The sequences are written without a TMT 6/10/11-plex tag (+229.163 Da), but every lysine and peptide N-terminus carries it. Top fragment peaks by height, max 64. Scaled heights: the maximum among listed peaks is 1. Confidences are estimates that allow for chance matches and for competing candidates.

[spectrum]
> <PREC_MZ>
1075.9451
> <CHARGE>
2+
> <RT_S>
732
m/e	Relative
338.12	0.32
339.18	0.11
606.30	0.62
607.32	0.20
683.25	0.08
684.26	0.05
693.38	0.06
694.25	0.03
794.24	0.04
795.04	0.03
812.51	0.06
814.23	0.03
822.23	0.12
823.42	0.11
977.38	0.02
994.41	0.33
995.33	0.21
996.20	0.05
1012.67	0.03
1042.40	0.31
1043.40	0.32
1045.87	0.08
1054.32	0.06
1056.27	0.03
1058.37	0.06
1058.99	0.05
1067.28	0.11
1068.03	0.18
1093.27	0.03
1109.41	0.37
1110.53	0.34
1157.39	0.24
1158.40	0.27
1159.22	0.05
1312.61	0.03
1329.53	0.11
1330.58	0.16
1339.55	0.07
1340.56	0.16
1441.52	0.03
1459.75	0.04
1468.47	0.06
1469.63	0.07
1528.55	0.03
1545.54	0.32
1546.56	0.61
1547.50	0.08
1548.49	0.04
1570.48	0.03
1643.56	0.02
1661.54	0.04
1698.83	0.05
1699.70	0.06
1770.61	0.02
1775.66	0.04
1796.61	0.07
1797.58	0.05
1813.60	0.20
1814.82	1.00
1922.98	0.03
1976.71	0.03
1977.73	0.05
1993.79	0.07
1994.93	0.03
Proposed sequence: FNDSEGDDTEETEDYR [0.99]
Modified residues: only the fixed ones | Precursor error: -0.3 ppm | Explained intensity: 47% | Bond coverage: 10 of 15 | From protein: Bcl-2-associated transcription factor 1 (BCLAF1, Q9NYF8) | Position in protein: 394-409 | Taxon: Homo sapiens
Ion assignments: y2 at 338.12, b3 at 606.30, b3 13C at 607.32, y5 at 683.25, y5 13C at 684.26, b4 at 693.38, b4 13C at 694.25, y6-H2O at 794.24, b7-NH3 at 977.38, b7 at 994.41, b7 13C at 995.33, y8 at 1042.40, b8 at 1109.41, y9 at 1157.39, y11 at 1329.53, b10 at 1339.55, y12-NH3 at 1441.52, b11 at 1468.47, y13-NH3 at 1528.55, y13 at 1545.54, y14-NH3 at 1643.56, b13 at 1698.83, b13 13C at 1699.70, b14-NH3 at 1796.61, b14-NH3 13C at 1797.58, b14 at 1813.60, b15 at 1976.71

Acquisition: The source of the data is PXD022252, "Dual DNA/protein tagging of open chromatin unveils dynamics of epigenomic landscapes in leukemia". Species sampled: Homo sapiens. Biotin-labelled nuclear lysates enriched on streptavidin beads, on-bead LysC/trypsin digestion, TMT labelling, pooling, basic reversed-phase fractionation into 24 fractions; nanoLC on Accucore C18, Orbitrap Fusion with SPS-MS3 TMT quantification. Experimental condition: material: nuclear lysate; extract: streptavidin enrichment of biotin-tagged chromatin proteins. Proteolysis: trypsin. Acquired on LTQ Orbitrap with CID. The fragment scans are low resolution (about ±0.5 m/z).